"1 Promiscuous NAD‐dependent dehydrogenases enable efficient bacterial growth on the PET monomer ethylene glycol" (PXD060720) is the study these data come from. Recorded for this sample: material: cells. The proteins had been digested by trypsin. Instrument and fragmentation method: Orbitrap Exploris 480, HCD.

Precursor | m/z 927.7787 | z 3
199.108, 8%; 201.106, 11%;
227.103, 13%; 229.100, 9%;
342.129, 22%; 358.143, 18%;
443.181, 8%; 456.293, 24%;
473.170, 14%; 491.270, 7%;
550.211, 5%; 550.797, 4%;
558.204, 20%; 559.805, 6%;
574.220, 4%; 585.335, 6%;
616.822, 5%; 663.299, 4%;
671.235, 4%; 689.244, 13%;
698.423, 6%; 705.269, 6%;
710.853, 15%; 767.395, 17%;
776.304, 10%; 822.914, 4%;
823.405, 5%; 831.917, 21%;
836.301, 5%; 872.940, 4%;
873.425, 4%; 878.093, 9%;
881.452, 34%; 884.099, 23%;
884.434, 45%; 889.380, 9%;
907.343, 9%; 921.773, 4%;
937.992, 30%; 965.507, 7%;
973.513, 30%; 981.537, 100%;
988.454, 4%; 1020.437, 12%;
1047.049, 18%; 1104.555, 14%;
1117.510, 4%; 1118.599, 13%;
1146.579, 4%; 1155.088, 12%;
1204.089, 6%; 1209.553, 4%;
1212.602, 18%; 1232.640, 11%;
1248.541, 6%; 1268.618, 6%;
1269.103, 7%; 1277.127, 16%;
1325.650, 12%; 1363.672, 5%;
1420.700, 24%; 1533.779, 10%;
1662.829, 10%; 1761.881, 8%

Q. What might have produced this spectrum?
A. MPEDTDFAIVEIGMNHPGEIEPLAR
Probability correct: 99%

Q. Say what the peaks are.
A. 199.108 = int. PE-CO; 201.106 = a2; 227.103 = int. PE; 229.100 = b2; 342.129 = int. PED; 358.143 = b3; 443.181 = int. PEDT; 456.293 = y4; 473.170 = b4; 491.270 = y9(2+); 550.797 = y10-H2O(2+); 558.204 = int. PEDTD; 559.805 = y10(2+); 574.220 = b5; 585.335 = y5; 616.822 = y11(2+); 671.235 = b6-H2O; 689.244 = b6; 698.423 = y6; 705.269 = int. PEDTDF; 710.853 = y13(2+); 767.395 = y14(2+); 822.914 = y15-H2O(2+); 823.405 = y15-NH3(2+); 831.917 = y15(2+); 836.301 = b7; 872.940 = y16-NH3(2+); 881.452 = y16(2+); 884.099 = y24(3+); 884.434 = y24(3+) M+1; 907.343 = b8; 921.773 = precursor-H2O(3+); 937.992 = y17(2+); 973.513 = y18(2+); 981.537 = y9; 1020.437 = b9; 1047.049 = y19(2+); 1104.555 = y20(2+); 1118.599 = y10; 1146.579 = y21-NH3(2+); 1155.088 = y21(2+); 1204.089 = y22-NH3(2+); 1212.602 = y22(2+); 1232.640 = y11; 1248.541 = b11; 1268.618 = y23-NH3(2+); 1277.127 = y23(2+); 1325.650 = y24(2+); 1363.672 = y12; 1420.700 = y13; 1533.779 = y14; 1662.829 = y15; 1761.881 = y16